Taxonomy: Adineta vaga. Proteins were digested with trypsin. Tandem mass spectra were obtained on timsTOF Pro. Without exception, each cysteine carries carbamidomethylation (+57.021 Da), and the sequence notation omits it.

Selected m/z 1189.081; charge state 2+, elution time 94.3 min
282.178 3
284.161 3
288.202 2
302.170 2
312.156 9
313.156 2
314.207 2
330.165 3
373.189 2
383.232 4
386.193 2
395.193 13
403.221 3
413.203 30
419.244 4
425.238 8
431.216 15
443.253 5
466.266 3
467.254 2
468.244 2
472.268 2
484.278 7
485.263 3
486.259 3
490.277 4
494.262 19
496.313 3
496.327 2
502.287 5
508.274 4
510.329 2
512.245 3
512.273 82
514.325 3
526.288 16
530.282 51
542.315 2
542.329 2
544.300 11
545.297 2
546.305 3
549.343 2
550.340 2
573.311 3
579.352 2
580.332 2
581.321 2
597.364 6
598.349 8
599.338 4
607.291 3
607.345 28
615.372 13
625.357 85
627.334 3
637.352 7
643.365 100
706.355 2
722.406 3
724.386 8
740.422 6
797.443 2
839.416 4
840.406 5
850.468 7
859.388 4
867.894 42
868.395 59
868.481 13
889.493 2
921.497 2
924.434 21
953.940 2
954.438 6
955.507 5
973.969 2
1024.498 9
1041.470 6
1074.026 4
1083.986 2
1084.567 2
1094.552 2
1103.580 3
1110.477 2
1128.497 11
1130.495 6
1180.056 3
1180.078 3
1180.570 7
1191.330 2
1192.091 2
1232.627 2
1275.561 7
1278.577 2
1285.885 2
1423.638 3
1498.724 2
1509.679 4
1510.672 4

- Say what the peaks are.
  288.202 -> y2, 419.244 -> y3, 490.277 -> y4, 637.352 -> y5, 724.386 -> y6, 839.416 -> y7, 954.438 -> y8, 1041.470 -> y9, 1128.497 -> y10, 1275.561 -> y11, 1509.679 -> y13, 867.894 -> y16++, 924.434 -> y17++, 973.969 -> y18++, 1024.498 -> y19++, 1074.026 -> y20++, 330.165 -> b3, 431.216 -> b4, 530.282 -> b5, 643.365 -> b6, 740.422 -> b7, 797.443 -> b8, 868.481 -> b9, 955.507 -> b10, 472.268 -> y4-H2O, 1110.477 -> y10-H2O, 859.388 -> y16-NH3++, 312.156 -> b3-H2O, 413.203 -> b4-H2O, 512.273 -> b5-H2O, 625.357 -> b6-H2O, 722.406 -> b7-H2O, 850.468 -> b9-H2O, 1084.567 -> b11-H2O, 302.170 -> a3, 403.221 -> a4, 502.287 -> a5, 615.372 -> a6, 1180.078 -> precursor-H2O++, 1180.570 -> precursor-NH3++, 314.207 -> TVL internal, 607.291 -> PGASFF internal, 868.395 -> y16++ M+1, 1510.672 -> y13 M+1

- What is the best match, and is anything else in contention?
  ETVTVLPGASFFSSDDSFAMIR (0.99)

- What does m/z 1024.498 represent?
  At m/z 1024.498 the ion is y19++, which denotes the last 19 residues (TVLPGASFFSSDDSFAMIR), charge 2+.

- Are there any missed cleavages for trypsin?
  Zero missed sites.

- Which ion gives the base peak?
  What appears at m/z 643.365 is b6, namely the first 6 residues (ETVTVL), charge 1+.